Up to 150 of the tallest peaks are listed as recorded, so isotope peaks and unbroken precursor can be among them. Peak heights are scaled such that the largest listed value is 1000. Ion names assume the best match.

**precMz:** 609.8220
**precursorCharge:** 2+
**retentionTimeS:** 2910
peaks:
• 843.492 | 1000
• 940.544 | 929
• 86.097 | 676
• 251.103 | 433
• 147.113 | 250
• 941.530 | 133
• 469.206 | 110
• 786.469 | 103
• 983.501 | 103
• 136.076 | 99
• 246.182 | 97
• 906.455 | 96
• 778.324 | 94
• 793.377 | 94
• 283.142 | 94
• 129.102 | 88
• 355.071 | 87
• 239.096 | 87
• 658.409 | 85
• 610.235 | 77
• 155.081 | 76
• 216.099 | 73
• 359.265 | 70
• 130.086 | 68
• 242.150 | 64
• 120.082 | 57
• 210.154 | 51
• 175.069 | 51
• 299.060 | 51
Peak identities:
* 147.113 = y1 +K
* 246.182 = y2 +V
* 359.265 = y3 +I
* 658.409 = y6 +GEI
* 786.469 = y8 +GA
* 843.492 = y9 +G
* 940.544 = y10 +P
* 129.102 = y1-18
* 130.086 = y1-17
* 251.103 = a2
* 155.081 = PG internal
* 283.142 = PGGA internal
* 469.206 = PGGAGE internal
* 86.097 = immonium L/I
* 136.076 = immonium Y
Putative IDs:
- DYPGGAGEIIVK	almost certain
Chemical formula: C55H87N13O18 | Monoisotopic mass: 1217.6292 Da | Precursor error: +0.2 ppm | Bonds covered: 7 of 11 | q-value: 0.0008 | Residues the ladder does not order: D1-Y2, G5-A6, G7-I9

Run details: The sample originates from Paramecium tetraurelia. The sample was digested using trypsin. Mass spectrometer: timsTOF Pro 2.